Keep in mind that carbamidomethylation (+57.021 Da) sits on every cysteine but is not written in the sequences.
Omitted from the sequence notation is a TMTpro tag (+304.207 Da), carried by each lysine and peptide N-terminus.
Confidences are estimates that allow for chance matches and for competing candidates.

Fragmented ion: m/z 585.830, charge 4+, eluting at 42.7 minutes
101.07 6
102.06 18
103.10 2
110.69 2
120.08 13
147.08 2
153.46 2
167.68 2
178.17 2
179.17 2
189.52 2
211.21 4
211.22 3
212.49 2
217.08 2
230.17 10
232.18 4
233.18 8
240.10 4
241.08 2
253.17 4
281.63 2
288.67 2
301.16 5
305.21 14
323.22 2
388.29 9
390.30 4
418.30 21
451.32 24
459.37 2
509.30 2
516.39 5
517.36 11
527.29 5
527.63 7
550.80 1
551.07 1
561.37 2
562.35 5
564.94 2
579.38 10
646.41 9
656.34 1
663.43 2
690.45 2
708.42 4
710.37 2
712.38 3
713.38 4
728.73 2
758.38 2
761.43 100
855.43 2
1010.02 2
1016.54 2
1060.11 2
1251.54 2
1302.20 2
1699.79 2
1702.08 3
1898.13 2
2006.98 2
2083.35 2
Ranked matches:
- LVEDLRTRESEEQK, 0.99
Molecular formula: C87[13C]14H172N24[15N]4O34
Monoisotopic mass: 2339.2942 Da
Explained intensity: 64%
Bond coverage: 7 of 13
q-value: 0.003
Protein: Glutamate dehydrogenase 1, mitochondrial (GLUD1, P00367)
Species: Homo sapiens
Neutral mass: 2339.291 Da
Annotation:
y1 +K 451.32
y2 +Q 579.38
y3 +E 708.42
y10³⁺ 527.29
b1 +L 418.30
b2 +V 517.36
b3 +E 646.41
b4 +D 761.43
y2-H2O 561.37
y2-NH3 562.35
a1 390.30
int ES 217.08
Q immonium 101.07
E immonium 102.06
cleaved tag 305.21
y10³⁺ isotope 527.63

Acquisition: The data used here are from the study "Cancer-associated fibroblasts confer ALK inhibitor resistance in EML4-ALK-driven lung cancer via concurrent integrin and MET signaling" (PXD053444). Source species: Homo sapiens. Sample conditions: run type: fraction series; extract: whole proteome (no phospho-enrichment); tmt channels: vehicle (DMSO) or ALK inhibitor (AL1), monoculture or coculture with fibroblasts, 4 replicates each; fraction: 11. Protein cleavage by trypsin. Run on Q Exactive, fragmented with HCD.